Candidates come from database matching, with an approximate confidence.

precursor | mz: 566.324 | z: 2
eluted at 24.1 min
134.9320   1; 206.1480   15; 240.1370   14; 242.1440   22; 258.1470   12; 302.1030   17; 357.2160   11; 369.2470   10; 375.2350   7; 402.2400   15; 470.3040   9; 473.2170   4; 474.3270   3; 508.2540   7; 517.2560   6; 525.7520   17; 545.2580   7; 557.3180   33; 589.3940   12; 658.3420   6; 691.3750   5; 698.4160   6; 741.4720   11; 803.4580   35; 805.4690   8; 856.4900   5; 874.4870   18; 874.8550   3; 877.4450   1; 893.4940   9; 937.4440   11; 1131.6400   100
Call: EKASELVSLR (0.99)
Formula: C48H86N14O17
Cleavages seen: 5 of 9
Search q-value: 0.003
Observed mass: 1130.633 Da
Fragment assignments:
b2-18	240.1370
b2	258.1470
y3	375.2350
y7^2	402.2400
b5	545.2580
prec-18^2	557.3180
b6	658.3420
y6-18	698.4160
y7	803.4580
y8-18	856.4900
y8	874.4870
prec	1131.6400

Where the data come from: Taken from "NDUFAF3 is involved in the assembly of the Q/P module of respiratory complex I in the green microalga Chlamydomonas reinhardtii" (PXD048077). The sample analysed here came from Chlamydomonas reinhardtii. Recorded for this sample: material: purified mitochondria; extract: immunoprecipitation eluate. Peptides were generated by digestion with trypsin. Measured on Q Exactive.